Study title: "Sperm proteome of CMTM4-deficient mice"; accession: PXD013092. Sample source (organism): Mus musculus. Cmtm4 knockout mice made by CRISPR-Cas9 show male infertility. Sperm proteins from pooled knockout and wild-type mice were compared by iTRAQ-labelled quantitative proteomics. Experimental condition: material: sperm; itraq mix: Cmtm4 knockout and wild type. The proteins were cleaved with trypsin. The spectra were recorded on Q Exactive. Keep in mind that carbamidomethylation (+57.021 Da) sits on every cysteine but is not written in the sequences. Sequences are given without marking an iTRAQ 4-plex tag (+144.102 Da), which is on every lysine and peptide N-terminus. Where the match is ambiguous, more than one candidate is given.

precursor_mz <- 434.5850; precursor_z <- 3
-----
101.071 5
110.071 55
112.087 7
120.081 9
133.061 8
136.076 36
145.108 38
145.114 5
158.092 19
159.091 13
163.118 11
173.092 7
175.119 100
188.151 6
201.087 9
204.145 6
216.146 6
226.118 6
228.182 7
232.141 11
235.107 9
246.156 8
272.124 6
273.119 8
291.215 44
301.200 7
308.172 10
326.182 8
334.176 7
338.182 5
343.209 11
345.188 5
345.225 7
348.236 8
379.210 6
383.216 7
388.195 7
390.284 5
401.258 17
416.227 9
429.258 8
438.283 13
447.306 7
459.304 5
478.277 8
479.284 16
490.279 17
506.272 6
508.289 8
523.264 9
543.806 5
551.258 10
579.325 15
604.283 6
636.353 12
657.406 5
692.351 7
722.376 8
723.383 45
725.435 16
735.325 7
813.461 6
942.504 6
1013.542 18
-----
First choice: AEALKYYR
Confidence: firm, 99%
Chemical formula: C55[13C]6H96N14[15N]2O15
Theoretical neutral mass: 1300.7383 Da
Precursor error: -3.9 ppm
Matched intensity: 33%
Protein match: Pyruvate dehydrogenase E1 component subunit alpha, testis-specific form, mitochondrial (Pdha2, P35487)
Protein positions: 60-67
Taxon: Mus musculus
Observed mass: 1300.733 Da
Stretches of unproven order: L4-K5
Peak labels:
-----
101.071 5 ?
110.071 55 ?
112.087 7 R-NH3 immonium
120.081 9 ?
133.061 8 ?
136.076 36 Y immonium
145.108 38 cleaved tag
145.114 5 ?
158.092 19 y1-NH3
159.091 13 ?
163.118 11 ?
173.092 7 ?
175.119 100 y1
188.151 6 a1
201.087 9 ?
204.145 6 ?
216.146 6 b1
226.118 6 ?
228.182 7 ?
232.141 11 ?
235.107 9 ?
246.156 8 ?
272.124 6 ?
273.119 8 ?
291.215 44 ?
301.200 7 ?
308.172 10 ?
326.182 8 ?
334.176 7 ?
338.182 5 y2
343.209 11 ?
345.188 5 b2
345.225 7 ?
348.236 8 ?
379.210 6 ?
383.216 7 ?
388.195 7 ?
390.284 5 ?
401.258 17 b5++
416.227 9 b3
429.258 8 ?
438.283 13 ?
447.306 7 ?
459.304 5 ?
478.277 8 ?
479.284 16 y6++
490.279 17 ?
506.272 6 ?
508.289 8 ?
523.264 9 ?
543.806 5 y7++
551.258 10 ?
579.325 15 ?
604.283 6 ?
636.353 12 ?
657.406 5 ?
692.351 7 ?
722.376 8 ?
723.383 45 ?
725.435 16 ?
735.325 7 ?
813.461 6 ?
942.504 6 ?
1013.542 18 ?
-----